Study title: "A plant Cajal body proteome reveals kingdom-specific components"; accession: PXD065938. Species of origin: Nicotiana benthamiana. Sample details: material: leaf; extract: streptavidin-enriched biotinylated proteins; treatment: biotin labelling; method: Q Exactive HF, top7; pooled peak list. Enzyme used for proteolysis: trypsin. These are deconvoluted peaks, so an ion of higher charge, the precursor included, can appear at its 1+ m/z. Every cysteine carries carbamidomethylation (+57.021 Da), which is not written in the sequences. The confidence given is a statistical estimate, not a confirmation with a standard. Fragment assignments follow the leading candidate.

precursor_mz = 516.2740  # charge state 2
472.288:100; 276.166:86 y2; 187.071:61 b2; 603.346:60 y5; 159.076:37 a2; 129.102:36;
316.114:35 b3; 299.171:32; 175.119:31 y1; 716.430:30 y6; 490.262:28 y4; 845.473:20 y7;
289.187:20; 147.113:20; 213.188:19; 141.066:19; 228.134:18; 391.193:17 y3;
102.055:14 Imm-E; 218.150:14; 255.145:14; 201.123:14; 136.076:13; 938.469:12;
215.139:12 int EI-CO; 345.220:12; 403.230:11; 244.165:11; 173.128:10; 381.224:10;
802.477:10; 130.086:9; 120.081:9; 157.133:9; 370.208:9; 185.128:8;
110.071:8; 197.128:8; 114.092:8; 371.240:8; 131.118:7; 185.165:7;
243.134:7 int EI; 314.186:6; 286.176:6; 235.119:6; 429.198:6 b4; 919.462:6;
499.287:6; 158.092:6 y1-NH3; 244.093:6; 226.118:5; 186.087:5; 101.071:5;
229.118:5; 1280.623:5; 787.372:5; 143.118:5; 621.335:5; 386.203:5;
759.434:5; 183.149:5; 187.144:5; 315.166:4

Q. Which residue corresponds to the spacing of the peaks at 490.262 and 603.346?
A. They sit 113.084 apart, and that matches leucine or isoleucine (L/I) (residue mass 113.084).

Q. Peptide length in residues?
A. Residues: 9.

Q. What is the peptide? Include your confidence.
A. GEEILVDTR
Probability: 99%

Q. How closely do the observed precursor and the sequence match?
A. Taking 516.2720 as the calculated m/z, the error equals +3.8 ppm.

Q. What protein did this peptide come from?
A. Uncharacterized protein LOC104247352 (LOC104247352, A0A1U7YS38, Nicotiana sylvestris), residues 219 to 227 (shared; other genes: 2).